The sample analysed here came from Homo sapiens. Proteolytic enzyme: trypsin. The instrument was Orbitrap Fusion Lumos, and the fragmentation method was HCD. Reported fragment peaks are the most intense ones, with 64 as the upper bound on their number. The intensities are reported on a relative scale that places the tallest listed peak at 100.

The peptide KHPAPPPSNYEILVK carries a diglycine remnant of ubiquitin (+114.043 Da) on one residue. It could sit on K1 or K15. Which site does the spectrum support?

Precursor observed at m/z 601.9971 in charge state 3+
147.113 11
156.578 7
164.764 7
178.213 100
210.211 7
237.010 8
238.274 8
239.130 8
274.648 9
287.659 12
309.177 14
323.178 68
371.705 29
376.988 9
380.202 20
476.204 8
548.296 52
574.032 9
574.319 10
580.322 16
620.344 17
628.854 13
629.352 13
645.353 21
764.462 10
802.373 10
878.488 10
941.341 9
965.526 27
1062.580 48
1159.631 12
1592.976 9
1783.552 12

The modified residue is K1: K[GG]HPAPPPSNYEILVK. Localization to K1 is in line with b5++ at 323.178, b4 at 548.296 and y9 at 1062.580; localization to K15 is not.

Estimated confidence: almost certain
Assignments: y1 (147.113) | y6 (764.462) | y7 (878.488) | y8 (965.526) | y9 (1062.580) | y10 (1159.631) | y10++ (580.322) | y11++ (628.854) | b2 (380.202) | b3++ (239.130) | b4 (548.296) | b4++ (274.648) | b5 (645.353) | b5++ (323.178) | b6++ (371.705) | y11-NH3++ (620.344) | y11++ isotope (629.352)